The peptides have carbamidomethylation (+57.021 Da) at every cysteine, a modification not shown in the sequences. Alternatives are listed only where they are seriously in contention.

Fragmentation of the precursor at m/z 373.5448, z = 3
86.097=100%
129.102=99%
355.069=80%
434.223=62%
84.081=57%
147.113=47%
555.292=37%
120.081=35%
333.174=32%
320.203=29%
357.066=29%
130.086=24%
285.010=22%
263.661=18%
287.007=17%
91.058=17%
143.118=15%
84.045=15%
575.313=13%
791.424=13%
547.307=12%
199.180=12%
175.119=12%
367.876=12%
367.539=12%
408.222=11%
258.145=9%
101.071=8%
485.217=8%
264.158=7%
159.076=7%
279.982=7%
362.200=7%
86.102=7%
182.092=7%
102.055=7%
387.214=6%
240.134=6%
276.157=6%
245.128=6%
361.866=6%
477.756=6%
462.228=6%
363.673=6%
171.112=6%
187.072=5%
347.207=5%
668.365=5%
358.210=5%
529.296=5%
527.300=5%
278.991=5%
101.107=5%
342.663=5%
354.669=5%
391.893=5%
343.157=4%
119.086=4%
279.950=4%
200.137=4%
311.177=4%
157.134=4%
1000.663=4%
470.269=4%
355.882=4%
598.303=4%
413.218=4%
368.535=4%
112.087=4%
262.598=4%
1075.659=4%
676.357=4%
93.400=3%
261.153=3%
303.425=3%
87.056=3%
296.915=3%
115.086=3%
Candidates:
1. QAKPFLTGEK | 99%
Modifications: none
Elemental formula: C51H83N13O15
Monoisotopic mass: 1117.6132 Da
Precursor error: -0.5 ppm
Explained intensity: 61%
Bond coverage: 6 of 9
From protein: Bifunctional protein GlmU (glmU, A0ABM5M3B8)
Observed mass: 1117.613 Da
Order taken from the database: Q1-K3, P4-F5
Fragment ions:
ion	m/z
L/I immonium	86.097
y1-H2O+	129.102
y4+	434.223
K-NH3 immonium	84.081
y1+	147.113
b5-NH3+	555.292
F immonium	120.081
y3+	333.174
y1-NH3+	130.086
E-H2O immonium	84.045
y7+	791.424
y5+	547.307
p-H2O+++ 13C	367.876
p-H2O+++	367.539
b4-NH3+	408.222
y2-H2O+	258.145
a1+	101.071
int(TG)	159.076
b2-H2O+	182.092
E immonium	102.055
y7-H2O++	387.214
y2+	276.157
int(PF)	245.128
b9-H2O++	477.756
int(GE)	187.072
b6-NH3+	668.365
int(PFL)	358.210
y5-H2O+	529.296
K immonium	101.107
int(AK)	200.137
b3-NH3+	311.177
y6-H2O+	676.357

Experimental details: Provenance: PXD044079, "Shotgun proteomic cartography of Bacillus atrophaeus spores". The biological source of the sample is Bacillus atrophaeus ATCC 9372. Experimental condition: strain: ATCC 9372; material: spores; extract: SDS-PAGE single band, trypsin digest. The protein sample was treated with trypsin for digestion. The instrument in this experiment was Q Exactive HF.